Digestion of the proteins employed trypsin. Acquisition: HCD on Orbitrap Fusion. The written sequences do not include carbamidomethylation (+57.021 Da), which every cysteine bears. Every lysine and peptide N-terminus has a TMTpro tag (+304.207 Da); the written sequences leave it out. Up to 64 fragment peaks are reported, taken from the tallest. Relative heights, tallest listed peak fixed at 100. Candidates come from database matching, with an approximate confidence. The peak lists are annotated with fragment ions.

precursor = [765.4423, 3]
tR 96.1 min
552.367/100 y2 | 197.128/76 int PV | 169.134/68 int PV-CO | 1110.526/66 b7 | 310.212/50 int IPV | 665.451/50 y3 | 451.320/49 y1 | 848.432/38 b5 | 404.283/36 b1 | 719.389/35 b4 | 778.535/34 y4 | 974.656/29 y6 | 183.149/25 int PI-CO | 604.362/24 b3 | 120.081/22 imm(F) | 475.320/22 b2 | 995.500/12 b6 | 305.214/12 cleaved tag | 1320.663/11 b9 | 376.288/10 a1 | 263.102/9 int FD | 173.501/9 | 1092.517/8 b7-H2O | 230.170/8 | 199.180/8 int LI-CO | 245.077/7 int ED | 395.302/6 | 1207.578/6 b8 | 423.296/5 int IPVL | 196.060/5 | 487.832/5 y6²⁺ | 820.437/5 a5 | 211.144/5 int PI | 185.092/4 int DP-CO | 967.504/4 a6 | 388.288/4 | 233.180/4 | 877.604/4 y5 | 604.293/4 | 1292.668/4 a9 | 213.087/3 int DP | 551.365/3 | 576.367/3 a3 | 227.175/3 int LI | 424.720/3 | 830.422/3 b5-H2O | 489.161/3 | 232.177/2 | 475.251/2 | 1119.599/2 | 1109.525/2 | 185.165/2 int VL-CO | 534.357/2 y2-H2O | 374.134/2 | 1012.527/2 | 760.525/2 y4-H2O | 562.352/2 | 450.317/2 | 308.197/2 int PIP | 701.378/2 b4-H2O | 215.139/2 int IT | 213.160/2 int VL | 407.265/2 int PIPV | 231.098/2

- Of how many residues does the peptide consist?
  The peptide has 15 residues.

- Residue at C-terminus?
  K, that is, lysine.

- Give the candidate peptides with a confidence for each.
  VAEDEFDPIPVLITK (very high)

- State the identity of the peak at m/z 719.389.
  m/z 719.389 is identified as b4, representing the first 4 residues (VAED), charge 1+.

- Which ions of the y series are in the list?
  y1, y2, y3, y4, y5 and y6.

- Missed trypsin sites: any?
  Missed cleavages: none.

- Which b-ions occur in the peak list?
  b1, b2, b3, b4, b5, b6, b7, b8 and b9.